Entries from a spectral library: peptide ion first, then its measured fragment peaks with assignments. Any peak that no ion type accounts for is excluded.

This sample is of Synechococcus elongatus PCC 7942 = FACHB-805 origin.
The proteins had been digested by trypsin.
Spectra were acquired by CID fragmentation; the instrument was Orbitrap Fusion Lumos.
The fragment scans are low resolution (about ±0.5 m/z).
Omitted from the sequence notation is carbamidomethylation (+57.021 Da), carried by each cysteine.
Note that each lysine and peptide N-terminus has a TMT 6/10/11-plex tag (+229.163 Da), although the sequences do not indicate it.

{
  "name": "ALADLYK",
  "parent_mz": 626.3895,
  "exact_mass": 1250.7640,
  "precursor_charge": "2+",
  "data": [[273.22, 5, "a1"], [301.19, 21, "b1"], [376.29, 27, "y1"], [377.25, 9, "y1 iso1"], [386.30, 6, "a2"], [414.30, 27, "b2"], [415.37, 4, "b2 iso1"], [457.45, 3, "a3"], [485.36, 24, "b3"], [486.35, 8, "b3 iso1"], [539.38, 24, "y2"], [540.41, 4, "y2 iso1"], [600.38, 100, "b4"], [601.36, 27, "b4 iso1"], [652.45, 77, "y3"], [653.47, 22, "y3 iso1"], [713.53, 21, "b5"], [714.55, 8, "b5 iso1"], [749.56, 3, "y4-H2O"], [767.49, 23, "y4"], [768.43, 7, "y4 iso1"], [838.54, 21, "y5"], [839.58, 11, "y5 iso1"], [876.56, 10, "b6"], [877.55, 5, "b6 iso1"], [951.59, 18, "y6"], [952.58, 6, "y6 iso1"]]
}
Match confidence: 99%

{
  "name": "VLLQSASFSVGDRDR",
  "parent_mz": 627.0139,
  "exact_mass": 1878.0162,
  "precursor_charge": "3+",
  "data": [[223.70, 15, "y3++"], [329.23, 8, "b1"], [402.74, 6, "y7++"], [442.42, 12, "b2 or y12+++"], [529.40, 47, "b8-H2O++"], [555.37, 19, "b3 or y10++"], [598.65, 13, "y11++"], [601.33, 18, "y5-NH3"], [602.26, 5, "y5-NH3 iso1"], [621.34, 9, "precursor-H2O+++"], [683.33, 19, "b4"], [684.53, 6, "b4 iso1"], [700.36, 7, "y6-NH3"], [719.67, 9, "y13++"], [776.19, 21, "y14++"], [853.20, 100, "b14++"], [910.60, 8, "b7-H2O"], [928.73, 7, "b7"], [1433.88, 10, "b12"], [1434.92, 7, "b12 iso1"]]
}
Match confidence: 99%

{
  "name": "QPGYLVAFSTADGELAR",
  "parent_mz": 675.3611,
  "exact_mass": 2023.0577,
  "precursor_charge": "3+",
  "data": [[246.20, 11, "y2"], [358.28, 13, "b1"], [444.39, 39, "b6++"], [479.90, 100, "b7++"], [488.28, 16, "y4"], [545.26, 30, "y5"], [546.39, 10, "y5 iso1"], [553.48, 80, "b8++"], [596.78, 20, "b9++"], [657.32, 58, "b4-H2O"], [660.35, 78, "y6"], [661.40, 23, "y6 iso1"], [731.34, 36, "y7"], [732.33, 16, "y7 iso1"], [788.47, 19, "b5"], [789.49, 9, "b5 iso1"], [832.44, 23, "y8"], [833.65, 34, "b14++ or y16++"], [887.54, 25, "b6"], [888.45, 10, "b6 iso1"], [890.06, 45, "b15++"], [919.42, 20, "y9"], [920.54, 10, "y9 iso1"], [925.32, 24, "b16++"], [958.52, 24, "b7"], [959.54, 11, "b7 iso1"], [1066.53, 10, "y10"], [1105.67, 14, "b8"]]
}
Match confidence: 99%

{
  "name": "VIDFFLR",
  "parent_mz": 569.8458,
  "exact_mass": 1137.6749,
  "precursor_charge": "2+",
  "data": [[175.08, 4, "y1"], [271.17, 3, "y2-NH3"], [301.30, 3, "a1"], [329.29, 7, "b1"], [442.45, 3, "b2"], [557.42, 83, "b3"], [558.39, 12, "b3 iso1"], [582.43, 100, "y4"], [583.39, 21, "y4 iso1"], [697.43, 4, "y5"], [704.50, 9, "b4"], [705.49, 2, "b4 iso1"], [810.50, 13, "y6"], [811.53, 3, "y6 iso1"], [851.55, 19, "b5"], [852.54, 5, "b5 iso1"], [964.63, 12, "b6"], [965.61, 3, "b6 iso1"]]
}
Match confidence: 99%